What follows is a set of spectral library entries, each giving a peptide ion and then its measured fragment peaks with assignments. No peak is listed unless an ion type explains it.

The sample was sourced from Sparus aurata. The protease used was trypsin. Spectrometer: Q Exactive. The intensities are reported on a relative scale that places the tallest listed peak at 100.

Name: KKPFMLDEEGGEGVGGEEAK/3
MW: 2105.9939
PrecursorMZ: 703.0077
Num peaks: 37
147.112 31 y1
159.075 8 internal EG-CO
187.070 13 internal EG
201.122 9 y2-NH3
217.081 11 internal DE-CO
217.133 14 internal PF-CO
218.149 20 y2
241.079 6 internal EE-H2O
244.092 16 internal EGG
245.075 14 internal DE
245.127 22 internal PF
257.196 14 b2
259.090 8 internal EE
301.111 8 internal GGEG
329.179 8 y3-H2O
347.190 8 y3
373.132 6 internal EEGG
376.166 13 internal PFM
430.735 6 b7^2+
489.249 7 internal PFML
533.253 16 y5
590.275 100 y6
604.277 12 internal PFMLD
632.358 8 b5
681.312 23 b12^2+
689.342 19 y7
709.828 7 b13^2+
745.437 8 b6
746.363 69 y8
860.470 10 b7
875.405 12 y9
932.427 18 y10
989.438 36 y11
1118.487 8 y12
1175.565 7 b10
1232.581 7 b11
1418.649 7 b13
Confidence: confident

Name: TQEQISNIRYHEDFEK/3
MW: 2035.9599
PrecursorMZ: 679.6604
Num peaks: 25
147.112 37 y1
202.081 6 internal SN
202.117 7 a2
212.102 18 b2-H2O
213.086 10 b2-NH3
230.112 85 b2
240.097 18 internal QE-H2O
258.107 24 internal QE
258.144 18 y2-H2O
276.154 16 y2
341.144 8 b3-H2O
359.154 16 b3
423.222 30 y3
538.248 16 y4
667.287 12 y5
675.822 10 y10^2+
719.338 53 y11^2+
775.879 50 y12^2+
831.392 27 y13-NH3^2+
839.910 39 y13^2+
895.425 28 y14-H2O^2+
904.429 100 y14^2+
959.946 16 y15-NH3^2+
960.447 21 y15-NH3^2+ M+1
1437.670 11 y11
Confidence: confident